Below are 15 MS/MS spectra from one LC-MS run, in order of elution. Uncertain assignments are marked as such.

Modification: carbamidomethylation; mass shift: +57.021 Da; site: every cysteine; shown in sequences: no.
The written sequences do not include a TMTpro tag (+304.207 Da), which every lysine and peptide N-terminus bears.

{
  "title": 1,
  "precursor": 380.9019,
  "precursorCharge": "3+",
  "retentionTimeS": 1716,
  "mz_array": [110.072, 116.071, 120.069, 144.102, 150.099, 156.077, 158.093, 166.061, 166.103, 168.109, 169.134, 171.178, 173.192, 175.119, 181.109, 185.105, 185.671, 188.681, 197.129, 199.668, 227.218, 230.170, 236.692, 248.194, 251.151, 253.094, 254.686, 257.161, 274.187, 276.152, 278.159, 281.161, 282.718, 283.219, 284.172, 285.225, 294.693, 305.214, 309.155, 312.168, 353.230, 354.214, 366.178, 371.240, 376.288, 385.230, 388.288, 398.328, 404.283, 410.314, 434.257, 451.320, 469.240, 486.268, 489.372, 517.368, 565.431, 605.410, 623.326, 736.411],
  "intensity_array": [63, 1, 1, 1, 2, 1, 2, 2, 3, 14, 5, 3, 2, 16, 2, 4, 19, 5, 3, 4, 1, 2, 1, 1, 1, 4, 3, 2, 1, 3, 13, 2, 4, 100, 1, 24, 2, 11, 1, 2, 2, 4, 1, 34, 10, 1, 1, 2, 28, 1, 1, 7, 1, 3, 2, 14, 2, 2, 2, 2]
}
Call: VLHDPVR selected as M+1 (very high, 99%)
Formula: C45[13C]7H87N13[15N]2O13
Cleavages seen: 6 of 6
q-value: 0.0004
Residues whose order the peaks leave open: none
Fragment assignments:
ion	m/z
Imm-H	110.072
y1-NH3	158.093
internal PV-CO	169.134
y1	175.119
internal PV	197.129
internal LH	251.151
internal HD	253.094
y2-NH3	257.161
y2	274.187
tag ion	305.214
y5^2	312.168
y3-H2O	353.230
y3-NH3	354.214
internal LHD	366.178
y3	371.240
a1	376.288
b4^2	385.230
b1	404.283
y4-NH3	469.240
y4	486.268
a2	489.372
b2	517.368
y5	623.326
y6	736.411

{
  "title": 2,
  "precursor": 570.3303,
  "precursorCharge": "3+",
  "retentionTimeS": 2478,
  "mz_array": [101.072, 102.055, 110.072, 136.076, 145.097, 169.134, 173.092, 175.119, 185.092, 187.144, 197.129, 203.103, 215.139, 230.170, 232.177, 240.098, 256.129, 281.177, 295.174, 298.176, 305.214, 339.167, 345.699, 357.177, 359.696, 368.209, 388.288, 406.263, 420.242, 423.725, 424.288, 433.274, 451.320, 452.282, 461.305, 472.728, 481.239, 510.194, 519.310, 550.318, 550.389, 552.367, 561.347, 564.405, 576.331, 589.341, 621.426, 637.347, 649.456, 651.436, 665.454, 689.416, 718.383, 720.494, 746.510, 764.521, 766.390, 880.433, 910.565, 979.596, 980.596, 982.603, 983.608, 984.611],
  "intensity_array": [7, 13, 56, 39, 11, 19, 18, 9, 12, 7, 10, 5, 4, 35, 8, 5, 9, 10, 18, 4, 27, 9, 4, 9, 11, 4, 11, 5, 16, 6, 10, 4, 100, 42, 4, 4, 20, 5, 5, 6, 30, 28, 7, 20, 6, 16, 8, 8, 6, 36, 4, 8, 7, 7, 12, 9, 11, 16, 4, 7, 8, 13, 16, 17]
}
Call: FHEQDPVVK selected as M+2 (very high, 99%)
Formula: C66[13C]14H125N15[15N]4O21
Cleavages seen: 8 of 8
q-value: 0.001
Residues whose order the peaks leave open: none
Fragment assignments:
ion	m/z
Imm-Q	101.072
Imm-E	102.055
Imm-H	110.072
b2^2	295.174
tag ion	305.214
b3^2	359.696
b4^2	423.725
a1	424.288
y1	451.320
b1	452.282
b5-NH3^2	472.728
b5^2	481.239
internal HEQD	510.194
y2	550.389
a2	561.347
b2	589.341
y3	649.456
b3	718.383
y4	746.510

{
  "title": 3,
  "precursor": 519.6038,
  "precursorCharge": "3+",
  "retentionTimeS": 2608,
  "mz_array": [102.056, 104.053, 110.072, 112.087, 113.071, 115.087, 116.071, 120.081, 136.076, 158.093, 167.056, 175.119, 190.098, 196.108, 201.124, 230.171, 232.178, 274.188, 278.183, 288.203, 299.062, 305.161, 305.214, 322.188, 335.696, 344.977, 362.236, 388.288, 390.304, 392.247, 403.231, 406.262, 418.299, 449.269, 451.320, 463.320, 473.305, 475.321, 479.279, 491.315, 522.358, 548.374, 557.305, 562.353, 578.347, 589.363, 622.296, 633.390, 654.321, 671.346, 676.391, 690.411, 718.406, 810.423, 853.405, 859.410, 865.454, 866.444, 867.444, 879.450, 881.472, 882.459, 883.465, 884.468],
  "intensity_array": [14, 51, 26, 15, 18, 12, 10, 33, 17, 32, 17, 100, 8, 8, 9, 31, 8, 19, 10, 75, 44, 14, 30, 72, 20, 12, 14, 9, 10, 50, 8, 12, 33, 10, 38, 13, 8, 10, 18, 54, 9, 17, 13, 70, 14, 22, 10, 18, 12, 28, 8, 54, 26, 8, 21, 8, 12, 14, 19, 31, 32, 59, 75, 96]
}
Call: SVAAGMNAM(ox)DLR selected as M+1 (low, 50%) / SVAAGM(ox)NAMDLR selected as M+1 (low, 45%)
Too few site-determining ions to place the modification firmly.
Fragment assignments, assuming the first:
ion	m/z
Imm-M	104.053
Imm-R-NH3	112.087
y1-NH3	158.093
y1	175.119
y2	288.203
tag ion	305.214
b1	392.247
y3	403.231
a2	463.320
b2-H2O	473.305
b2	491.315
y5-CH4SO	557.305
b3	562.353
b4	633.390
y6-CH4SO	671.346
b5	690.411
y8-CH4SO	859.410

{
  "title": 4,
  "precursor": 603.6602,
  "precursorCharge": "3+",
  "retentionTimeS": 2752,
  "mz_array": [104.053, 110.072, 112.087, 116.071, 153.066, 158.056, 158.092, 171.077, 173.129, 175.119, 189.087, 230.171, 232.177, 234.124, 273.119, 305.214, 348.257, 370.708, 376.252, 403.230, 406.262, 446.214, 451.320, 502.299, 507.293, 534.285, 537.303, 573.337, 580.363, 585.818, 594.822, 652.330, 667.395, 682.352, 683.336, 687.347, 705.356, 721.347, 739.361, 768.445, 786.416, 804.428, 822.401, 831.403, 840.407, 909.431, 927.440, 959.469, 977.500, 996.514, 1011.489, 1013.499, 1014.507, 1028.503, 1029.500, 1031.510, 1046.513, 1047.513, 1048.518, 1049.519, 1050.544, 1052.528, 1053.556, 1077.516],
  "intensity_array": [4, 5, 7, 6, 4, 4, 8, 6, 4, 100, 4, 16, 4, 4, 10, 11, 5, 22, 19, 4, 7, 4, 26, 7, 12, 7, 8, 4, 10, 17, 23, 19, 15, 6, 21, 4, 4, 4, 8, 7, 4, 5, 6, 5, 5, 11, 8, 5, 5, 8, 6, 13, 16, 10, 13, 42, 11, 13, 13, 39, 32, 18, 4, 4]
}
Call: TMDSTSLTSEK selected as M+1 (very high, 99%)
Formula: C63[13C]14H132N14[15N]4O28S
Cleavages seen: 10 of 10
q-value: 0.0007
Residues whose order the peaks leave open: none
Fragment assignments:
ion	m/z
Imm-M	104.053
tag ion	305.214
b1	406.262
y1	451.320
b2	537.303
y2	580.363
b3	652.330
y3	667.395
b4-H2O	721.347
b4	739.361
y4	768.445
b5-H2O	822.401
b5	840.407
b6-H2O	909.431
b6	927.440

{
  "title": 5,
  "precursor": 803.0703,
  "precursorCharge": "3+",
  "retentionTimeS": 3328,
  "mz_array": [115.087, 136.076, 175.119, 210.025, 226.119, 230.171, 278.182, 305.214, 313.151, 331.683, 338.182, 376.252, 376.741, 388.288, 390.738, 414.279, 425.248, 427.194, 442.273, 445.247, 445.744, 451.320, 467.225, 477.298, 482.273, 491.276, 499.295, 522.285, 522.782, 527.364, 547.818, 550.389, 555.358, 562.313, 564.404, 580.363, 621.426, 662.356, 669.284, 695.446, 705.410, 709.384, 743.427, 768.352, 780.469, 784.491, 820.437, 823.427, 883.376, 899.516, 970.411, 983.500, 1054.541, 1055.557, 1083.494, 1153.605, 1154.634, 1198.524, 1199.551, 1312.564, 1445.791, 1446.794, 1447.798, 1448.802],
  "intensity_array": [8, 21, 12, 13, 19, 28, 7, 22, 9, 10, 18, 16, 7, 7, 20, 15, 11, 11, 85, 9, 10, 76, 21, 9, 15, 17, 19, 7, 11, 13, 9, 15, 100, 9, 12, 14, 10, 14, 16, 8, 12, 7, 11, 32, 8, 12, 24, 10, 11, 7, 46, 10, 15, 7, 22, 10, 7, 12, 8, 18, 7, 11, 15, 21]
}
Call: HLPQSNLNDISDVSDEYR selected as M+1 (very high, 99%)
Formula: C96[13C]7H161N27[15N]2O37
Cleavages seen: 14 of 17
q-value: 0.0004
Residues whose order the peaks leave open: P3-Q4, S5-N6, S14-D15
Fragment assignments:
ion	m/z
Imm-Y	136.076
y1	175.119
internal PQ	226.119
b2^2	278.182
tag ion	305.214
internal PQS	313.151
y2	338.182
b4^2	390.738
a1	414.279
b5-H2O^2	425.248
internal PQSN	427.194
b1	442.273
y3	467.225
b6-H2O^2	482.273
b6^2	491.276
a2	527.364
b7^2	547.818
b2	555.358
b9^2	662.356
y5	669.284
y6	768.352
b4	780.469
y7	883.376
y8	970.411
y9	1083.494
y10	1198.524
y11	1312.564

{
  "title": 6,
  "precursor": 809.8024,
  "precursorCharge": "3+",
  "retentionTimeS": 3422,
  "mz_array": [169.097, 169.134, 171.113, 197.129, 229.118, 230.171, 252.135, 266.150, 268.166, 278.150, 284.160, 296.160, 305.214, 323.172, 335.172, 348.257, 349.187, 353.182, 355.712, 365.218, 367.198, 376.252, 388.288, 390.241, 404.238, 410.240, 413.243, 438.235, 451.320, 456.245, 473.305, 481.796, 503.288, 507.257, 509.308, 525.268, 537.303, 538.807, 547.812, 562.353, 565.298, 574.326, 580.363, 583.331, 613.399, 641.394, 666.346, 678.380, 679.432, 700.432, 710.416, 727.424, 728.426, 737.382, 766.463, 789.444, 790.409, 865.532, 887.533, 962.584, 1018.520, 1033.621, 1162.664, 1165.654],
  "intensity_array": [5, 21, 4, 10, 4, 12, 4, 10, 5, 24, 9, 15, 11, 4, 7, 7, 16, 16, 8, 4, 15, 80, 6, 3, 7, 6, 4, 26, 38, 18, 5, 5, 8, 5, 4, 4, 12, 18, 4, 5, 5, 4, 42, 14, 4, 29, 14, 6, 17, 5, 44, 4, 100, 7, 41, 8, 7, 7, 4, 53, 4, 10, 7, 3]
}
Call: APPASPPTAAVEAPVSVEK selected as M+1 (very high, 99%)
Formula: C97[13C]14H182N22[15N]4O33
Cleavages seen: 13 of 18
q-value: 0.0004
Residues whose order the peaks leave open: P3-A4, P6-A10
Fragment assignments:
ion	m/z
internal PA	169.097
internal PV-CO	169.134
internal AV	171.113
internal PV	197.129
internal VE	229.118
internal PPA	266.150
internal APV	268.166
internal PPT-H2O	278.150
internal PVS	284.160
internal PPT	296.160
tag ion	305.214
a1	348.257
internal PPAS	353.182
internal PPTA	367.198
b1	376.252
internal PPTAA	438.235
y1	451.320
b2	473.305
y6^2	481.796
internal PPTAAV	537.303
y2-H2O	562.353
y2	580.363
a4	613.399
b4	641.394
y3	679.432
a5	700.432
b5-H2O	710.416
b5	728.426
y4	766.463
y5	865.532
y6	962.584
y7	1033.621
y8	1162.664
b10	1165.654

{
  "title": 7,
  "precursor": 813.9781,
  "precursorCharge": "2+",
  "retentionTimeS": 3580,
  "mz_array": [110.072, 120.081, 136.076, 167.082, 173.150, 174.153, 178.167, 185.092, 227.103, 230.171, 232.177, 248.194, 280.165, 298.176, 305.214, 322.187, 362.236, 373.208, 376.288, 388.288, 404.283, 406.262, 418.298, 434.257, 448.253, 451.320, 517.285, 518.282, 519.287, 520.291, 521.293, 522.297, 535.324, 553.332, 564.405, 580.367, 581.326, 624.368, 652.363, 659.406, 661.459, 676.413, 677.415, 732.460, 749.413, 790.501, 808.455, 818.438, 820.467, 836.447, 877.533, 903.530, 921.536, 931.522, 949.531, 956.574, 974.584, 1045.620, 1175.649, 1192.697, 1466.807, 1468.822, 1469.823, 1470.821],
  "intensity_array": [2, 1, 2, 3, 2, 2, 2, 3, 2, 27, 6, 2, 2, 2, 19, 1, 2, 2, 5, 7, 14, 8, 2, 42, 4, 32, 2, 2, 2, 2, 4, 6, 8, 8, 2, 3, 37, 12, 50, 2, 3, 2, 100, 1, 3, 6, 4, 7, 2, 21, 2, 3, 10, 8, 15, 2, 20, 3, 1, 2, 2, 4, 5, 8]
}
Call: EFAPSIPEK selected as M+1 (very high, 99%)
Formula: C63[13C]14H122N12[15N]4O21
Cleavages seen: 8 of 8
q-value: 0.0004
Residues whose order the peaks leave open: none
Fragment assignments:
ion	m/z
Imm-F	120.081
internal PS-H2O	167.082
internal PS	185.092
internal PE	227.103
internal PSI-H2O	280.165
internal PSI	298.176
tag ion	305.214
a1	406.262
b1	434.257
y1	451.320
a2	553.332
y2	580.367
b2	581.326
a3	624.368
b3	652.363
y3-H2O	659.406
y3	677.415
b4	749.413
y4	790.501
a5	808.455
b5-H2O	818.438
b5	836.447
y5	877.533
a6	921.536
b6-H2O	931.522
b6	949.531
y6-H2O	956.574
y6	974.584
y7	1045.620
y8	1192.697

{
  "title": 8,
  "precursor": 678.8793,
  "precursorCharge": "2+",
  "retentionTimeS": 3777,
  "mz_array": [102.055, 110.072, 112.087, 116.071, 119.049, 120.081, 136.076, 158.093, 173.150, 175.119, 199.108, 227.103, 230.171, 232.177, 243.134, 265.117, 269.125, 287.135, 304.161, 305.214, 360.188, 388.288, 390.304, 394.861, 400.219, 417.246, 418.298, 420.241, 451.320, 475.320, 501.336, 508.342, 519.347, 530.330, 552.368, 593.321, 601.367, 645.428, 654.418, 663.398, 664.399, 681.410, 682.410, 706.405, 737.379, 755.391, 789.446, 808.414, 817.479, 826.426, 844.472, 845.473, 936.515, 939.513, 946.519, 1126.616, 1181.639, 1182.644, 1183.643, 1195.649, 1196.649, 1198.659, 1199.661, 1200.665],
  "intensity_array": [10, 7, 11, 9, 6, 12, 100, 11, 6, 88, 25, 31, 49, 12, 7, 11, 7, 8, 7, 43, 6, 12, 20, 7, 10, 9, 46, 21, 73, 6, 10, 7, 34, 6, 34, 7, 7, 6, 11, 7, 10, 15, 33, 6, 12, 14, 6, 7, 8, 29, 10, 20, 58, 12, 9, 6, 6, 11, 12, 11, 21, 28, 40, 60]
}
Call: DFSTAILER selected as M+1 (very high, 99%)
Formula: C54[13C]7H99N13[15N]2O19
Cleavages seen: 7 of 8
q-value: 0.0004
Residues whose order the peaks leave open: S3-T4
Fragment assignments:
ion	m/z
Imm-E	102.055
Imm-R-NH3	112.087
Imm-F	120.081
y1-NH3	158.093
y1	175.119
y2-NH3	287.135
y2	304.161
tag ion	305.214
y3-NH3	400.219
y3	417.246
b1	420.241
y4	530.330
y5	601.367
b4-H2O	737.379
b4	755.391
y7	789.446
b5-H2O	808.414
b5	826.426
y8	936.515
b6	939.513
b8	1181.639
b8 isotope	1182.644
b8 2nd isotope	1183.643

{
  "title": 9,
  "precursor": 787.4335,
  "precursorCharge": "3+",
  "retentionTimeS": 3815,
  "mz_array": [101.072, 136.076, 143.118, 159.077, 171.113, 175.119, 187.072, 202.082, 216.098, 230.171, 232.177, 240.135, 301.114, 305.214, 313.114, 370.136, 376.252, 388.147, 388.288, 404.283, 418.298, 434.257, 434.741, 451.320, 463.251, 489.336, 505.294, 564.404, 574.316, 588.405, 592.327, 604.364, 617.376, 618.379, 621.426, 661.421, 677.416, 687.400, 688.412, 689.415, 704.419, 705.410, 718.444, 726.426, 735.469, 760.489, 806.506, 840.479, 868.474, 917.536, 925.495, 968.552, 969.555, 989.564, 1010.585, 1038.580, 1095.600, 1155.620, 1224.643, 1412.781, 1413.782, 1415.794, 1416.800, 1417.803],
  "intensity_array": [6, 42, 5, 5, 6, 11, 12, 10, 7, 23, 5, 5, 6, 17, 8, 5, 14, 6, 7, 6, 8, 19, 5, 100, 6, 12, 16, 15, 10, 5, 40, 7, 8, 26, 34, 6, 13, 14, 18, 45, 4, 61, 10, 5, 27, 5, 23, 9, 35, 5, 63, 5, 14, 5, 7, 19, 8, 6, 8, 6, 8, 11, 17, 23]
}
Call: EASLYGLGENSQANGIK selected as M+1 (very high, 98%)
Formula: C90[13C]14H169N23[15N]4O34
Cleavages seen: 14 of 16
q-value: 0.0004
Residues whose order the peaks leave open: N10-Q12
Fragment assignments:
ion	m/z
Imm-Q	101.072
Imm-Y	136.076
internal GL-CO	143.118
internal AS	159.077
internal GL	171.113
internal GE	187.072
internal NS	202.082
internal SQ	216.098
internal GEN	301.114
tag ion	305.214
internal GENS	388.147
b1	434.257
y1	451.320
b2	505.294
y2	564.404
b3-H2O	574.316
b3	592.327
y3	621.426
a4	677.416
b4-H2O	687.400
b4	705.410
y4-NH3	718.444
y4	735.469
y5	806.506
a5	840.479
b5	868.474
y6-NH3	917.536
b6	925.495
a7	1010.585
b7	1038.580
b8	1095.600
b9	1224.643

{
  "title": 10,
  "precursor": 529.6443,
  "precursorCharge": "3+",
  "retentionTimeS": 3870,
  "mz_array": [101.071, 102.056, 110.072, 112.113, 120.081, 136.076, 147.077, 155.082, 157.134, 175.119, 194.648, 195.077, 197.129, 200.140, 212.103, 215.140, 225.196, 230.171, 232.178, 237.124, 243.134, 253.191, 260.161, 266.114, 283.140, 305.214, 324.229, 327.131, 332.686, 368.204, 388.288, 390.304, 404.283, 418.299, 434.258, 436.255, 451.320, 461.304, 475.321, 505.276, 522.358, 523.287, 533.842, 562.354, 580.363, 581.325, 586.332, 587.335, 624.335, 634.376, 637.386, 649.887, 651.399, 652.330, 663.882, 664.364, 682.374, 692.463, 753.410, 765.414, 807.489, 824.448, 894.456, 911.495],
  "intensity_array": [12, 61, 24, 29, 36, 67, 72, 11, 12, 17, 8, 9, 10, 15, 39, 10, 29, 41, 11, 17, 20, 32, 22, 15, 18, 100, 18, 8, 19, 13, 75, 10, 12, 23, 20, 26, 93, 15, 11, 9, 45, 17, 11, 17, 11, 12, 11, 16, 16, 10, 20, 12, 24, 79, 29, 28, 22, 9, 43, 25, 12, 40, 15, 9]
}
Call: MSELEKLQ selected as M+1 (very high, 99%)
Formula: C57[13C]14H122N12[15N]4O21S
Cleavages seen: 7 of 7
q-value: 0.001
Residues whose order the peaks leave open: none
Fragment assignments:
ion	m/z
Imm-Q	101.071
Imm-E	102.056
y1	147.077
y2-NH3	243.134
y2	260.161
tag ion	305.214
b1	436.255
b2-H2O	505.276
b2	523.287
a3	624.335
b3	652.330
b6^2	663.882
y3	692.463
b4	765.414
b5	894.456

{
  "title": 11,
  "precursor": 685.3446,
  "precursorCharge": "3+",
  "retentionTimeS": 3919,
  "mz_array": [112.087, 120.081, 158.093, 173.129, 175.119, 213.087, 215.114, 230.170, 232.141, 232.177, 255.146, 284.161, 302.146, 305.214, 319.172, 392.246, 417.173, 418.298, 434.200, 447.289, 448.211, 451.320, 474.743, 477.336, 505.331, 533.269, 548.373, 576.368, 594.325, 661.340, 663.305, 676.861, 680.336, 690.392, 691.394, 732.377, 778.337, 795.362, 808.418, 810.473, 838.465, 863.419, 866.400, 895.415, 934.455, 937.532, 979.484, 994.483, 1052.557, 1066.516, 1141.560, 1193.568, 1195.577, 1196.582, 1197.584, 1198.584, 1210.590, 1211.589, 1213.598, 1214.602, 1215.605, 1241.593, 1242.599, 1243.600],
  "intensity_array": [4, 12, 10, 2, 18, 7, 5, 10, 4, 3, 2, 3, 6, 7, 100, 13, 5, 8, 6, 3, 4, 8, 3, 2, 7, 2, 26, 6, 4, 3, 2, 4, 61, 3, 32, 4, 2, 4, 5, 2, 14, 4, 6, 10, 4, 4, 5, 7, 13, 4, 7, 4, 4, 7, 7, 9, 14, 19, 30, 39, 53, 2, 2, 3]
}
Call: IM(ox)ENPDVAMAFQNPR selected as M+1 (high, 90%)
Formula: C82[13C]7H142N22[15N]2O27S2
Cleavages seen: 7 of 14
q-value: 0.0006
Residues whose order the peaks leave open: M2-N4, P5-V7, F11-P14
Fragment assignments:
ion	m/z
Imm-R-NH3	112.087
Imm-F	120.081
y1-NH3	158.093
y1	175.119
y2-NH3	255.146
tag ion	305.214
b1	418.298
y5	661.340
y6	732.377
b4	808.418
y7	863.419
y8	934.455

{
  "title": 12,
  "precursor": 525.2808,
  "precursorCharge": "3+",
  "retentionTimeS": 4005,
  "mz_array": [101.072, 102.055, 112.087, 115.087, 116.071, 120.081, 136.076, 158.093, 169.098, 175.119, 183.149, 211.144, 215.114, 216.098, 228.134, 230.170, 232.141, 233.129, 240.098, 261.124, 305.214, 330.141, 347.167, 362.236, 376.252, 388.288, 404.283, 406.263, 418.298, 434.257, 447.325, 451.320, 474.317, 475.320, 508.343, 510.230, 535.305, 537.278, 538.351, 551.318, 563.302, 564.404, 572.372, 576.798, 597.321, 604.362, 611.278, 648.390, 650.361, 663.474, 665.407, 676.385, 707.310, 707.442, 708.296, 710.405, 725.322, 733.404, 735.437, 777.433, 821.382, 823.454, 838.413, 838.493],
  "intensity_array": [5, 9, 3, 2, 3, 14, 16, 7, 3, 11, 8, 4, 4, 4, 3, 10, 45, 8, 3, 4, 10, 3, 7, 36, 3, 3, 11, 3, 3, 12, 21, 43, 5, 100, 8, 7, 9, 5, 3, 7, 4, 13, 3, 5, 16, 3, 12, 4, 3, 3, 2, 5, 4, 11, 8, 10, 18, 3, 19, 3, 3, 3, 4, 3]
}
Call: GIPYLNTYDGR selected as M+1 (very high, 99%)
Formula: C65[13C]7H110N16[15N]2O21
Cleavages seen: 10 of 10
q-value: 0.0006
Residues whose order the peaks leave open: none
Fragment assignments:
ion	m/z
Imm-R-NH3	112.087
Imm-Y	136.076
y1-NH3	158.093
y1	175.119
internal IP-CO	183.149
internal IP	211.144
y2-NH3	215.114
internal NT	216.098
internal LN	228.134
y2	232.141
internal PY-CO	233.129
internal PY	261.124
tag ion	305.214
y3-NH3	330.141
y3	347.167
b1	362.236
a2	447.325
b2	475.320
y4	510.230
b3	572.372
y5	611.278
y6-H2O	707.310
a4	707.442
y6-NH3	708.296
y6	725.322
b4	735.437
y7-NH3	821.382
y7	838.413

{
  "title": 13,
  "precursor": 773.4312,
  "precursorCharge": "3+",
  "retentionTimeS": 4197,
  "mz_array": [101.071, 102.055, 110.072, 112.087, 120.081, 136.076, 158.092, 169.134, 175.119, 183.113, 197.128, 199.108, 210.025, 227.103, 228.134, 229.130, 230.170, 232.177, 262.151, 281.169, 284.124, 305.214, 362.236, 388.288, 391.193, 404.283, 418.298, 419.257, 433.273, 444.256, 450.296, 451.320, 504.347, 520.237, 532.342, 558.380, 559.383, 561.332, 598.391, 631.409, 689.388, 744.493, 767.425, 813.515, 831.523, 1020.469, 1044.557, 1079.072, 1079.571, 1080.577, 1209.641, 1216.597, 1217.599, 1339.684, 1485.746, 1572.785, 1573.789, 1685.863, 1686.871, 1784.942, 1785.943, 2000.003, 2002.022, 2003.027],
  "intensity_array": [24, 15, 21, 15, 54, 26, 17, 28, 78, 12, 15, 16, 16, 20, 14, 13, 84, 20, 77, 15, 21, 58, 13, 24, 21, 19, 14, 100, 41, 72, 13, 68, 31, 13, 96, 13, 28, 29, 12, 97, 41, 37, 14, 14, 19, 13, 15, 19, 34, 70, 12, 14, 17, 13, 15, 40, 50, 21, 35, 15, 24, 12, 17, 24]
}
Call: NIVISFEEQKEESR selected as M+2 (very high, 99%)
Formula: C89[13C]14H168N22[15N]4O33
Cleavages seen: 10 of 13
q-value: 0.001
Residues whose order the peaks leave open: F6-E7, E8-K10
Fragment assignments:
ion	m/z
Imm-Q	101.071
Imm-E	102.055
Imm-R-NH3	112.087
Imm-F	120.081
y1-NH3	158.092
y1	175.119
y2	262.151
tag ion	305.214
y3	391.193
b1	419.257
a2	504.347
y4	520.237
b2	532.342
b3	631.409
b4	744.493
b5-H2O	813.515
b5	831.523
y7	1209.641
y9	1485.746
y10	1572.785
y10 isotope	1573.789
y11	1685.863
y11 isotope	1686.871
y12	1784.942
y12 isotope	1785.943

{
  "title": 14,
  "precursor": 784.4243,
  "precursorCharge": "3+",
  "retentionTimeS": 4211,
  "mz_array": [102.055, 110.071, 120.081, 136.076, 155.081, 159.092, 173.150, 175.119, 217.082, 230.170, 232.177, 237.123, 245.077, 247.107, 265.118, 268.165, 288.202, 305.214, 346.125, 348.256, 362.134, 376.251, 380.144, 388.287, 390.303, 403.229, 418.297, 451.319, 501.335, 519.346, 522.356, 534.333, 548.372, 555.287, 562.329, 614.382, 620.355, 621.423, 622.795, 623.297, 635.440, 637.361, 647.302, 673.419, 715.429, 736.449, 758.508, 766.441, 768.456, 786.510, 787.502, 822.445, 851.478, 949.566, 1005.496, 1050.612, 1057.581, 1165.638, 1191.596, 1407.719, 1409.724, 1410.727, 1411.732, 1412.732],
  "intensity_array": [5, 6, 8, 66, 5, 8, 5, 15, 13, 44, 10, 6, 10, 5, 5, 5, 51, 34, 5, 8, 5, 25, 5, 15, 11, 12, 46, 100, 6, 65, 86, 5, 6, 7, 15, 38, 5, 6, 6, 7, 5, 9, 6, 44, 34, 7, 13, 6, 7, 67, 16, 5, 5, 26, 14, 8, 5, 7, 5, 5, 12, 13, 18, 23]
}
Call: ITPGLYTDEN(deam)GVATYK (high, 90%)
Formula: C94[13C]14H169N19[15N]4O34
Cleavages seen: 11 of 15
Residues whose order the peaks leave open: P3-G4, N10-A13
Fragment assignments:
ion	m/z
Imm-E	102.055
Imm-Y	136.076
internal PG	155.081
internal TD	217.082
internal YT-CO	237.123
internal DE	245.077
internal YT-H2O	247.107
internal YT	265.118
internal PGL	268.165
tag ion	305.214
internal TDE	346.125
internal YTD-H2O	362.134
internal YTD	380.144
a1	390.303
b1	418.297
y1	451.319
b2-H2O	501.335
b2	519.346
y2	614.382
internal PGLYTD	647.302
b4	673.419
y3	715.429
a5	758.508
y4-H2O	768.456
b5	786.510
b6	949.566
b7	1050.612
y7	1057.581
b8	1165.638

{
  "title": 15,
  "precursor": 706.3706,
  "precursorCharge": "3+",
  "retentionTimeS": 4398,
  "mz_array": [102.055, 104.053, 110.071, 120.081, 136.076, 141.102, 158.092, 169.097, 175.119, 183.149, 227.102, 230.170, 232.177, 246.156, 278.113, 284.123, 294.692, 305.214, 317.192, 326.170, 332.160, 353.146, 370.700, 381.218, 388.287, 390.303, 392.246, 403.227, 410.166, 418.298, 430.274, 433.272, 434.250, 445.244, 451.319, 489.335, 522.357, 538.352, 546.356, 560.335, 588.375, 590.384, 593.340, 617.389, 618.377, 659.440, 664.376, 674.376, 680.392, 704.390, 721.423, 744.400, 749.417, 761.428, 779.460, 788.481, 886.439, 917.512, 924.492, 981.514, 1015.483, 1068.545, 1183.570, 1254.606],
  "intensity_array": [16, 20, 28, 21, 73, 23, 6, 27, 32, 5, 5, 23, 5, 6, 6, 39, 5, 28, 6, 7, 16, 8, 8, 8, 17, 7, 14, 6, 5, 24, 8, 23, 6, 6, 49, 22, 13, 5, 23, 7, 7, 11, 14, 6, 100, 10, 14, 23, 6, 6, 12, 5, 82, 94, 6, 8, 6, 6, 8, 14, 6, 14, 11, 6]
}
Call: LAEM(ox)PADSGYPAYLAAR selected as M+1 (moderate, 75%) / LAEMP(ox)ADSGYPAYLAAR selected as M+1 (very low, 15%)
Too few site-determining ions to place the modification firmly.
Fragment assignments, assuming the first:
ion	m/z
Imm-E	102.055
Imm-M	104.053
Imm-Y	136.076
internal PA-CO	141.102
y1-NH3	158.092
internal PA	169.097
y1	175.119
y2	246.156
internal PAD	284.123
tag ion	305.214
y3	317.192
internal YPA	332.160
y7^2	381.218
a1	390.303
b1	418.298
y4	430.274
internal PAYL	445.244
b2	489.335
a3	590.384
y5	593.340
b3	618.377
y6	664.376
y7-NH3	744.400
y7	761.428
y8	924.492
y9	981.514
y10	1068.545
y11	1183.570
y12	1254.606

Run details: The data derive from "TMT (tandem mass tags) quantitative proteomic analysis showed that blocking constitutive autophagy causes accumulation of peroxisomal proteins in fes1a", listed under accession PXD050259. The sample was sourced from Arabidopsis thaliana. The study asks how autophagy contributes to acquired thermotolerance in Arabidopsis lacking the HSP70 co-chaperone FES1a. atg7 and atg7 fes1a seedlings were heat-acclimated, exposed to lethal heat stress and allowed to recover for 24 h, with unstressed seedlings as controls, in three biological replicates. Proteomes were compared by TMT quantitative proteomics. Experimental condition: material: seedlings; medium: MS solid medium. The proteins had been digested by trypsin. MS instrument: Q Exactive HF | fragmentation: HCD.